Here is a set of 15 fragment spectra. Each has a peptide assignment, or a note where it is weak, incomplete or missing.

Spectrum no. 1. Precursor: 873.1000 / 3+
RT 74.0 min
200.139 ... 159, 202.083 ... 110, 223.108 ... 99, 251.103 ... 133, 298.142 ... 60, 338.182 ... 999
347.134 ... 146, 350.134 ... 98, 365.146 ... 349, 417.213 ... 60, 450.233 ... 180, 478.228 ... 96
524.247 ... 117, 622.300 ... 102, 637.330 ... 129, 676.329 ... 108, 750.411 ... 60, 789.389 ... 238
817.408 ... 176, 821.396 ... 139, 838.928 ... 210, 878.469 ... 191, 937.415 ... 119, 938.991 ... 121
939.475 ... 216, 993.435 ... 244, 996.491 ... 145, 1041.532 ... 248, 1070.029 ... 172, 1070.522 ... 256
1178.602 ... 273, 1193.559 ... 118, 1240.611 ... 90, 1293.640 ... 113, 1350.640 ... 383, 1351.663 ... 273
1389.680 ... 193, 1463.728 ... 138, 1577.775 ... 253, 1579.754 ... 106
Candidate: YSNLFDSLVNLGDHYQLLADYR via the M+1 peak (confidence 99%)
Labelled peaks:
* 338.182 = y2
* 524.247 = y4
* 637.330 = y5
* 750.411 = y6
* 878.469 = y7
* 1041.532 = y8
* 1178.602 = y9
* 1293.640 = y10
* 1350.640 = y11
* 1463.728 = y12
* 1577.775 = y13
* 789.389 = y13^2+
* 838.928 = y14^2+
* 938.991 = y16^2+
* 996.491 = y17^2+
* 1070.029 = y18^2+
* 251.103 = b2
* 365.146 = b3
* 478.228 = b4
* 347.134 = b3-H2O
* 223.108 = a2
* 450.233 = a4
* 202.083 = internal-SN
* 350.134 = internal-FDS
* 1070.522 = y18^2+ M+1

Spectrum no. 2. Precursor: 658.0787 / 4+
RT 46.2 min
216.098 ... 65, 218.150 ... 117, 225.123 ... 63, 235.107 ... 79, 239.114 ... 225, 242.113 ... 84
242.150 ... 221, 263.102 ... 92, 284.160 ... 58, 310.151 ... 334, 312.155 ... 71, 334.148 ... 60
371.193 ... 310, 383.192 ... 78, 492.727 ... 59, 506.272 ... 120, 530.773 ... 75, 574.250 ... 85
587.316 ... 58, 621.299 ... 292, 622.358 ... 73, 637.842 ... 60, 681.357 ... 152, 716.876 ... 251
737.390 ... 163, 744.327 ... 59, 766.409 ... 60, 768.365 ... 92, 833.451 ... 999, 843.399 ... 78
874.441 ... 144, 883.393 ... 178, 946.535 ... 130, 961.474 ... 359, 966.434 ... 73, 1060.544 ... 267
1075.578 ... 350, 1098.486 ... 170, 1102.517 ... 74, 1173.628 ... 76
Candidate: none found

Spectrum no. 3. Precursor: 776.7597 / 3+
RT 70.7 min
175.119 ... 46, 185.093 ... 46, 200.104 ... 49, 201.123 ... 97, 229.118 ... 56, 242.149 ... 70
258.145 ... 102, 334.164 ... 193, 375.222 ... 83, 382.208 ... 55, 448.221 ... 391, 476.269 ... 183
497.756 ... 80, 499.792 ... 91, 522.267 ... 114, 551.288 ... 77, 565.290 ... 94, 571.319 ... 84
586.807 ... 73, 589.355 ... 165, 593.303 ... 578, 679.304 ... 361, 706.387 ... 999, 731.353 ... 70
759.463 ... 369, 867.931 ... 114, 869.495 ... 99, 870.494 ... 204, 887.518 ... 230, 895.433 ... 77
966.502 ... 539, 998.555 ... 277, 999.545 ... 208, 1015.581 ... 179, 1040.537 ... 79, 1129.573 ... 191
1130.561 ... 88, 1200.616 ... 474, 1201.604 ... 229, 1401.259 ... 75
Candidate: DLVH[Carbamidomethyl]AIPYYAIQQGLLTVEK (confidence 70%)
Labelled peaks:
* 375.222 = y3
* 476.269 = y4
* 589.355 = y5
* 759.463 = y7
* 887.518 = y8
* 1015.581 = y9
* 229.118 = b2
* 522.267 = b4
* 593.303 = b5
* 706.387 = b6
* 966.502 = b8
* 1129.573 = b9
* 565.290 = b9^2+
* 1200.616 = b10
* 258.145 = y2-H2O
* 870.494 = y8-NH3
* 998.555 = y9-NH3
* 201.123 = a2
* 242.149 = internal-IQ

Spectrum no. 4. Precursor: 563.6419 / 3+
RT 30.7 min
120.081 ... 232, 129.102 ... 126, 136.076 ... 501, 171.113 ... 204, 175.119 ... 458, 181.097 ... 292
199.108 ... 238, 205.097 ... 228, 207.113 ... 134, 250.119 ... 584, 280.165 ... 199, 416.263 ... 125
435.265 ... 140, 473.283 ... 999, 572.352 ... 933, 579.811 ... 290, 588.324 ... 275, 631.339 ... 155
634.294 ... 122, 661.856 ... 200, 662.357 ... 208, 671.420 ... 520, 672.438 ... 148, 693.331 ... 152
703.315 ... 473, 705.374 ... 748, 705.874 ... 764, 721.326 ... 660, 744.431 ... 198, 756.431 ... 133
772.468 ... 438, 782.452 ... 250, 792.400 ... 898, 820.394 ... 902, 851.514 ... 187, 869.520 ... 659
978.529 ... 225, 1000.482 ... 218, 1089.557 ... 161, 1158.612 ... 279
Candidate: unidentified

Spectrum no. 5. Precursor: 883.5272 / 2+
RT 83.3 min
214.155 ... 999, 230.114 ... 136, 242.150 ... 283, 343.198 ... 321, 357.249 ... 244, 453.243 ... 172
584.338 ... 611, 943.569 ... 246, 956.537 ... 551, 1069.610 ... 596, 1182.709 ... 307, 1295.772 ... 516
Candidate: [Carbamidomethyl]-AITQLILNLVEGSPIK (confidence 40%)
Labelled peaks:
* 357.249 = y3
* 956.537 = y9
* 1069.610 = y10
* 1182.709 = y11
* 1295.772 = y12
* 242.150 = b2
* 343.198 = b3
* 584.338 = b5
* 453.243 = b4-H2O
* 214.155 = a2
* 230.114 = internal-TQ

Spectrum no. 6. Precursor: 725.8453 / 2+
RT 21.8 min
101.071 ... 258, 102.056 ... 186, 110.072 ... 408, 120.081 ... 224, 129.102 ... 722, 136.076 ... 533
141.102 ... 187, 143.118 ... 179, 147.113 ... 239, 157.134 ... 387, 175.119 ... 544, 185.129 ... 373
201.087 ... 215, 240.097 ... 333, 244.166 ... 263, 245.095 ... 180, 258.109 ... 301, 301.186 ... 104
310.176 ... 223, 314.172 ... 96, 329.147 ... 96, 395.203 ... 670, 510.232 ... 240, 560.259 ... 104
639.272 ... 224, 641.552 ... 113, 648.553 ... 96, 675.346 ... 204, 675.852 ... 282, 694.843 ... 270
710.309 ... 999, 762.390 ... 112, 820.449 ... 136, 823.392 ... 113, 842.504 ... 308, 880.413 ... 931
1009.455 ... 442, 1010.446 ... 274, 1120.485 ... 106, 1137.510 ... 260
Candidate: no peptide assigned

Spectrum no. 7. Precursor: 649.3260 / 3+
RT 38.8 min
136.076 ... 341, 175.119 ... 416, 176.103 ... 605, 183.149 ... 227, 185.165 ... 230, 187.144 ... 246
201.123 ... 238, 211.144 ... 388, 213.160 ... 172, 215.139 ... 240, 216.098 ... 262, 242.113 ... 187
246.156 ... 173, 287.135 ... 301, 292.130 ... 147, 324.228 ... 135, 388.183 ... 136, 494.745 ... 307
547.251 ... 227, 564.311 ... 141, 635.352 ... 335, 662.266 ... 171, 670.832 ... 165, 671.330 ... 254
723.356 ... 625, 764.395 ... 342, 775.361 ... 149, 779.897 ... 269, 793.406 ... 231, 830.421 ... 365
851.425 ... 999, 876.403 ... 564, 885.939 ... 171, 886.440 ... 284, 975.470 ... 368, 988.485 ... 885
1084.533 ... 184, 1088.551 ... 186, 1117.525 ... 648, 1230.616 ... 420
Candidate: [Carbamidomethyl]-TQTLSQLEHSEAFIER (confidence 55%)
Labelled peaks:
* 175.119 = y1
* 564.311 = y4
* 635.352 = y5
* 764.395 = y6
* 851.425 = y7
* 988.485 = y8
* 494.745 = y8^2+
* 1117.525 = y9
* 1230.616 = y10
* 723.356 = y12^2+
* 779.897 = y13^2+
* 830.421 = y14^2+
* 287.135 = b2
* 388.183 = b3
* 670.832 = y11-H2O^2+
* 671.330 = y11-NH3^2+
* 885.939 = y15-NH3^2+
* 187.144 = internal-TL-CO
* 201.123 = internal-LS
* 215.139 = internal-TL
* 216.098 = internal-SQ
* 886.440 = y15-NH3^2+ M+1

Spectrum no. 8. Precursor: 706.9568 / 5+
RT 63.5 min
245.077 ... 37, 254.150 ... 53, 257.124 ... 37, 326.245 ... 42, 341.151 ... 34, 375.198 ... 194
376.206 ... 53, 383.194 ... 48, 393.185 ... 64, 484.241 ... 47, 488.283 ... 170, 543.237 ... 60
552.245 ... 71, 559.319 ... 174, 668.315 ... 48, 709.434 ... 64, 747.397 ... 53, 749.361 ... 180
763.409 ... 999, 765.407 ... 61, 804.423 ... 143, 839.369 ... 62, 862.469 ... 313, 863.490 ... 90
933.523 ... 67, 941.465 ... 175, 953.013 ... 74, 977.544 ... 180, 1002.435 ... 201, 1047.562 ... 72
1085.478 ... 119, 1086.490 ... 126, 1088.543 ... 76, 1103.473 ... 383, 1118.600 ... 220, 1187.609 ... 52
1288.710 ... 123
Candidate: TPGHPEYGYTPGVETTTGPLGQGIANAVGFAIAER via the M+2 peak (confidence 90%)
Labelled peaks:
* 375.198 = y3
* 488.283 = y4
* 559.319 = y5
* 763.409 = y7
* 862.469 = y8
* 933.523 = y9
* 1047.562 = y10
* 1118.600 = y11
* 1288.710 = y13
* 393.185 = b4
* 839.369 = b8
* 1002.435 = b9
* 1103.473 = b10
* 552.245 = b10^2+
* 1085.478 = b10-H2O
* 543.237 = b10-H2O^2+
* 254.150 = internal-PGV
* 257.124 = internal-ANA
* 383.194 = internal-PGVE
* 484.241 = internal-PGVET
* 1086.490 = b10-H2O M+1

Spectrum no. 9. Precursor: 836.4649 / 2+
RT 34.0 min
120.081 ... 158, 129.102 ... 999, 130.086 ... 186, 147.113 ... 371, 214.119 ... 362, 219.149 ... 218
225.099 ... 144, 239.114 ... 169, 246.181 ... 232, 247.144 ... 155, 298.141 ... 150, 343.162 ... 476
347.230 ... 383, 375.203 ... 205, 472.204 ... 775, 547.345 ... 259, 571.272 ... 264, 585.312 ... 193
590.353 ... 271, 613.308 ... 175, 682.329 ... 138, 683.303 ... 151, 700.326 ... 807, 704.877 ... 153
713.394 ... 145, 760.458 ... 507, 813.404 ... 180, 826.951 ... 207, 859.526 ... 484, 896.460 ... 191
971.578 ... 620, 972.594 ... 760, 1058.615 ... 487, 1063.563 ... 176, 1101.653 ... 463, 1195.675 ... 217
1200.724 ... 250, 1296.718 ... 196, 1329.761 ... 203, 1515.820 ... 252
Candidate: [Carbamidomethyl]-VGEEVEIVGIKDTVK (confidence 90%)
Precursor mass error: +3.7 ppm
Labelled peaks:
* 147.113 = y1
* 246.181 = y2
* 347.230 = y3
* 590.353 = y5
* 760.458 = y7
* 859.526 = y8
* 1101.653 = y10
* 1200.724 = y11
* 1329.761 = y12
* 1515.820 = y14
* 214.119 = b2
* 343.162 = b3
* 472.204 = b4
* 571.272 = b5
* 813.404 = b7
* 130.086 = y1-NH3
* 704.877 = b13-H2O^2+
* 129.102 = a1

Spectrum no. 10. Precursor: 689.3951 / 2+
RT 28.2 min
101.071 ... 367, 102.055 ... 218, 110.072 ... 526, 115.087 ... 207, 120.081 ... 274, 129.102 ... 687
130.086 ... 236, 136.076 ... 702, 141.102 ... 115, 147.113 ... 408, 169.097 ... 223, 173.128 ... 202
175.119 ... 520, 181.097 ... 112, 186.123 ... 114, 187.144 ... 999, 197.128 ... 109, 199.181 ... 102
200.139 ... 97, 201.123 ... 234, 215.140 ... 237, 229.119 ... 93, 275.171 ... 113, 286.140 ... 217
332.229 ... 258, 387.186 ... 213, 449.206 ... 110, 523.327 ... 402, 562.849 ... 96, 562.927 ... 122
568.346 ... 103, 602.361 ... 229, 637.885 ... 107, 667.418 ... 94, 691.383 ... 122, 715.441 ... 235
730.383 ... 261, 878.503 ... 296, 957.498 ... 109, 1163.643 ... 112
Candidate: TLGDIYLGNVK[Carbamidomethyl]K (confidence 90%)
Precursor mass error: +6.7 ppm
Labelled peaks:
* 147.113 = y1
* 332.229 = y2
* 602.361 = y5
* 715.441 = y6
* 878.503 = y7
* 1163.643 = y10
* 215.140 = b2
* 387.186 = b4
* 129.102 = y1-H2O
* 130.086 = y1-NH3
* 197.128 = b2-H2O
* 187.144 = a2
* 201.123 = internal-DI-CO
* 229.119 = internal-DI
* 286.140 = internal-LGD
* 136.076 = Y immonium

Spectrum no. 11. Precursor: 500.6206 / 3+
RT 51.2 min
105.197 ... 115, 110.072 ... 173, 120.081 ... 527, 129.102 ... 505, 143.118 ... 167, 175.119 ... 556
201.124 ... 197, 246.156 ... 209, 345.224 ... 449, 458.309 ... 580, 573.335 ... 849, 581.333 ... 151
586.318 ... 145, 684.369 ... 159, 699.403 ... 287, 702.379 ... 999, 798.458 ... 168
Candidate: [Carbamidomethyl]-AKLESLVEDLVAR (confidence 50%); else AK[Carbamidomethyl]LESLVEDLVAR (confidence 10%); else AKLE[Carbamidomethyl]SLVEDLVAR (confidence 5%)
Too few site-determining ions to place the modification firmly.
Labelled peaks (top candidate):
* 175.119 = y1
* 246.156 = y2
* 345.224 = y3
* 458.309 = y4
* 573.335 = y5
* 702.379 = y6
* 586.318 = b5
* 699.403 = b6
* 684.369 = y6-H2O
* 120.081 = b2-H2O^2+
* 201.124 = internal-SL

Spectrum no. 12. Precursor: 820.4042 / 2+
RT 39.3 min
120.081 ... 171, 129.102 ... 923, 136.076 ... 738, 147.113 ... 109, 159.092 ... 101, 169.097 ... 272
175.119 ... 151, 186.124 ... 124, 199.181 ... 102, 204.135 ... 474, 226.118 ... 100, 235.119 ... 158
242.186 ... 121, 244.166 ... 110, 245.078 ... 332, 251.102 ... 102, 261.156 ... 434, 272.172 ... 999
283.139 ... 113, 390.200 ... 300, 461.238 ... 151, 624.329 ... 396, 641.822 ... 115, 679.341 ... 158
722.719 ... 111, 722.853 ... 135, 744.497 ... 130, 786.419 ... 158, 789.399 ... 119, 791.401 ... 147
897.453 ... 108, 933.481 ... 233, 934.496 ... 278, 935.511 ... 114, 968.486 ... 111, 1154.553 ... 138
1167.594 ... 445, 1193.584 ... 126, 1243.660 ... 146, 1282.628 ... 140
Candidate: EDLKEAFQFAAE[Carbamidomethyl]GK (confidence 70%)
Labelled peaks:
* 147.113 = y1
* 204.135 = y2
* 390.200 = y3
* 461.238 = y4
* 679.341 = y6
* 1154.553 = y10
* 1282.628 = y11
* 641.822 = y11^2+
* 245.078 = b2
* 129.102 = y1-H2O
* 186.124 = y2-H2O
* 789.399 = y7-H2O
* 120.081 = F immonium

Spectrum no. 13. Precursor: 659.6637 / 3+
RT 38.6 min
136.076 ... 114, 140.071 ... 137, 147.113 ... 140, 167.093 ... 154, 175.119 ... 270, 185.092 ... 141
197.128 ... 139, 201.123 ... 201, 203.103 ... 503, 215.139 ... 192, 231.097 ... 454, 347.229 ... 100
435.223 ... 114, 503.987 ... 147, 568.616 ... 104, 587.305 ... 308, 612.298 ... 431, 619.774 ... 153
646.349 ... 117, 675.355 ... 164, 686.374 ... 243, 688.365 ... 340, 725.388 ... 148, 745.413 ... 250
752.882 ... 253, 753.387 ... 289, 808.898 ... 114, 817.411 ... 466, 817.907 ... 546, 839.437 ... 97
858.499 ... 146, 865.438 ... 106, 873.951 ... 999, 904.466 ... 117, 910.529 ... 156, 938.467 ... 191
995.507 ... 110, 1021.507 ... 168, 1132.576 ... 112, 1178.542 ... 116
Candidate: no confident match

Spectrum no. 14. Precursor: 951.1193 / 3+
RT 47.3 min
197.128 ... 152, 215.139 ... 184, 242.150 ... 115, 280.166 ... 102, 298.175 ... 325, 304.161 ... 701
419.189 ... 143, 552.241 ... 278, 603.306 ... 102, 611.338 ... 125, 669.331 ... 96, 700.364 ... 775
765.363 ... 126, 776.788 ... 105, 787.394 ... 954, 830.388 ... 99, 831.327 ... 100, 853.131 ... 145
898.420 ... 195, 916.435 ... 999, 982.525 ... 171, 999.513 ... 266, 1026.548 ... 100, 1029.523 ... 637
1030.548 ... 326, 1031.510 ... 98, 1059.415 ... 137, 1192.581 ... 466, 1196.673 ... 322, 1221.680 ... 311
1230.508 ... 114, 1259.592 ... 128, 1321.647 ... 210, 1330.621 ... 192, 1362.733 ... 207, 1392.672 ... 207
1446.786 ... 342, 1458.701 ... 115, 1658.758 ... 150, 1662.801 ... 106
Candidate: ITTLSDSGEHFAAQAEYLESPAIDER via the M+1 peak (confidence 99%)
Labelled peaks:
* 304.161 = y2
* 419.189 = y3
* 603.306 = y5
* 700.364 = y6
* 787.394 = y7
* 916.435 = y8
* 1029.523 = y9
* 1192.581 = y10
* 1321.647 = y11
* 1392.672 = y12
* 1662.801 = y15
* 215.139 = b2
* 1259.592 = b12
* 1330.621 = b13
* 1458.701 = b14
* 765.363 = b15^2+
* 1658.758 = b16
* 898.420 = y8-H2O
* 197.128 = b2-H2O
* 298.175 = b3-H2O

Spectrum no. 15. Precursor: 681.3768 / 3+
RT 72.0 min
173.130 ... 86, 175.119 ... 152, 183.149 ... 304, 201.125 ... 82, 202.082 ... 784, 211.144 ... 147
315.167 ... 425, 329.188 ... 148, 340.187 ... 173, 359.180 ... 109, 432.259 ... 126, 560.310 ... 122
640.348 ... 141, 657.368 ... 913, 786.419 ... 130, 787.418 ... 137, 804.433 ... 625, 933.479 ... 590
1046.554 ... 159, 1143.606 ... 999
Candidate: no peptide assigned

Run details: Cleaved with trypsin. MS2 spectra: HCD, acquired on Q Exactive HF.